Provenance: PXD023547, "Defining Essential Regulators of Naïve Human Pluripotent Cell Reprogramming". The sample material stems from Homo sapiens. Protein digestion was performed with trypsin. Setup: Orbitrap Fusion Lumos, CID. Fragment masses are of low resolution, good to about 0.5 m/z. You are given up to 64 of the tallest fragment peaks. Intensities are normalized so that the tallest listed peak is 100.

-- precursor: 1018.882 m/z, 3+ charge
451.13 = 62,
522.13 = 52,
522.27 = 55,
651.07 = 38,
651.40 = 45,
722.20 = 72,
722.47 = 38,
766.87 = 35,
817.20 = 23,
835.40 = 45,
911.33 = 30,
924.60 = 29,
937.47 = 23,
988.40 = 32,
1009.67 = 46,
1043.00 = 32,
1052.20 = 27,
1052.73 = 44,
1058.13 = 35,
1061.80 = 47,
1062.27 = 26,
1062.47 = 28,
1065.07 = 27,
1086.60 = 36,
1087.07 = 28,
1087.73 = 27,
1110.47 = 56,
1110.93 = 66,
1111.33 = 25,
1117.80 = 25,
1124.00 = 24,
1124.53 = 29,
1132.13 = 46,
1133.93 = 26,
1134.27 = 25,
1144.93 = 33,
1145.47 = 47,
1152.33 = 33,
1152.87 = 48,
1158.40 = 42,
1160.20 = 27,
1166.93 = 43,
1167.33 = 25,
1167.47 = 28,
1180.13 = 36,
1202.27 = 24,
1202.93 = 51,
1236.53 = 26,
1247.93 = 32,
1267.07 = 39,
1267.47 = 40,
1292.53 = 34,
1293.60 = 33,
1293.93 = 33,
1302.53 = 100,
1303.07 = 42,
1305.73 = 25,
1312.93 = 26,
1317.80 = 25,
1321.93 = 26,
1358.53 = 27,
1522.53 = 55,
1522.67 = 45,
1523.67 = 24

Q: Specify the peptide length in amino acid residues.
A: Its length is 22 residues.

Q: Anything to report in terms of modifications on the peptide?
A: Yes. Modification entry: a TMTpro tag on the N-terminus, succinylation on K8 and a TMTpro tag on K22.

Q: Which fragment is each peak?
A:
y1+ 451.13
y2+ 522.27
y3+ 651.40
y4+ 722.20
y5+ 835.40
y7+ 1062.47
y12++ 766.87
y16++ 1052.73
y18++ 1160.20
b8+ 1292.53
b10+ 1522.53
b17++ 1110.93
b18++ 1166.93
b19++ 1202.93
b20++ 1267.47
b21++ 1302.53
y17-H2O++ 1087.07
b8+ 13C 1293.60

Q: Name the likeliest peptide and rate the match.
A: (tmtpro)-NGFIQSLK(succ)DDPSQSANLLAEAK(tmtpro)
Probability: 90%